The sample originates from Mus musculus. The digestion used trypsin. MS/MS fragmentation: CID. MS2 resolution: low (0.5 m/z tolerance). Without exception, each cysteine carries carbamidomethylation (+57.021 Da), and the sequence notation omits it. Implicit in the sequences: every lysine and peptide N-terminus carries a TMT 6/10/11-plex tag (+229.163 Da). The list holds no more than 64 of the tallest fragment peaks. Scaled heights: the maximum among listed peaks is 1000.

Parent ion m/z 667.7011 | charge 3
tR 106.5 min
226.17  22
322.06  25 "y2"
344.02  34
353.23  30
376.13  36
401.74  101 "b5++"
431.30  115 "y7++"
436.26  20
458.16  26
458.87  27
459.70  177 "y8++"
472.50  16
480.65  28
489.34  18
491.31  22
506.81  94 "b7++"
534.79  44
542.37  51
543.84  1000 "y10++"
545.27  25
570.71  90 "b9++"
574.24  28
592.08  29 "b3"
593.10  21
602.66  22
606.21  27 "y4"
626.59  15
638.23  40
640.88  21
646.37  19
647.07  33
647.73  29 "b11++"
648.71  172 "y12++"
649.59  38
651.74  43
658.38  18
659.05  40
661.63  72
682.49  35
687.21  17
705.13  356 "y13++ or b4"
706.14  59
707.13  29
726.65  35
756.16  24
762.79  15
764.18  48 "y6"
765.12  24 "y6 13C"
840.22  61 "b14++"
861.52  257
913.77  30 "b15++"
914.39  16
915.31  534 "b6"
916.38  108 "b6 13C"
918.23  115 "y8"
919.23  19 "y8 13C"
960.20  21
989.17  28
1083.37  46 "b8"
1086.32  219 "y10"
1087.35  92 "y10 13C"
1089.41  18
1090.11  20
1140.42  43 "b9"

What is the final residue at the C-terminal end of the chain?
The residue is arginine (R).

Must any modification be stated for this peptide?
None to report.

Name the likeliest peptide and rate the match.
FQSLPLPAGPGTFHFR (prob. 0.99)